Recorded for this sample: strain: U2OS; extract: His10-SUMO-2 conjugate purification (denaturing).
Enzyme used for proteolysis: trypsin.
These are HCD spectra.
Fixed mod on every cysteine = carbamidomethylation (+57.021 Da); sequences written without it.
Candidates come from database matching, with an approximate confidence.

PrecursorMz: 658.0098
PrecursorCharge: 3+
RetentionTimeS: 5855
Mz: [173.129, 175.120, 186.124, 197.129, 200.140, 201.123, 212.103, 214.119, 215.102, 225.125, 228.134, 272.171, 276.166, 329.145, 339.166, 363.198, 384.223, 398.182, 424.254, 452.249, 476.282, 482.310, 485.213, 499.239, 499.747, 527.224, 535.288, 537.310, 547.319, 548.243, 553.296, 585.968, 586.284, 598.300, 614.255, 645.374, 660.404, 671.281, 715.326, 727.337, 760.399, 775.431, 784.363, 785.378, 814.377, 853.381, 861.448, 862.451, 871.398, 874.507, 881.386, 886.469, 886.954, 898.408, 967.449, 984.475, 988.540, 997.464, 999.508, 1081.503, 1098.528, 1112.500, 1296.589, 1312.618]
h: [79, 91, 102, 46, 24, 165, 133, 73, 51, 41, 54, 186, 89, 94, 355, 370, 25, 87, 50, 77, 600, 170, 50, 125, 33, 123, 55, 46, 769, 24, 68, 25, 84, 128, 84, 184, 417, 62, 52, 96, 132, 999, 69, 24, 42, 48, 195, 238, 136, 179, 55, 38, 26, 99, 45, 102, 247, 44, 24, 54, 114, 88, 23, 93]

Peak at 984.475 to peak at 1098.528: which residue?
The residue mass of asparagine (N) is 114.043, which matches the gap of 114.053.

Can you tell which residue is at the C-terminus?
It is arginine (R).

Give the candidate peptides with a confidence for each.
ISPNWESGINVDLAISTR - confident

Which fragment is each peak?
y7 = 775.431; y5 = 547.319; y4 = 476.282; y6 = 660.404; y3 = 363.198; y9 = 988.540; y8 = 874.507; b2 = 201.123; b8 = 871.398; PN internal = 212.103; b5 = 598.300; PNWE internal = 527.224; b10 = 1098.528; b9 = 984.475; NV-CO internal = 186.124; b6 = 727.337; NVD internal = 329.145; b12 = 1312.618; y1 = 175.120; y2 = 276.166; PNW internal = 398.182; PNWES internal = 614.255; a2 = 173.129; NV internal = 214.119; PNWESG internal = 671.281; b10-NH3 = 1081.503; IN internal = 228.134; VD internal = 215.102; SPNW internal = 485.213; b8-H2O = 853.381; b9-NH3 = 967.449; b7 = 814.377; y16^2+ = 886.469; GINV internal = 384.223; IN-CO internal = 200.140

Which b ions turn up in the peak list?
b2, b5, b6, b7, b8, b9, b10 and b12.

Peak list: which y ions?
y1, y2, y3, y4, y5, y6, y7, y8, y9 and y16.

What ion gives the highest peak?
m/z 775.431 is due to y7, that is, the last 7 residues (DLAISTR), charge 1+.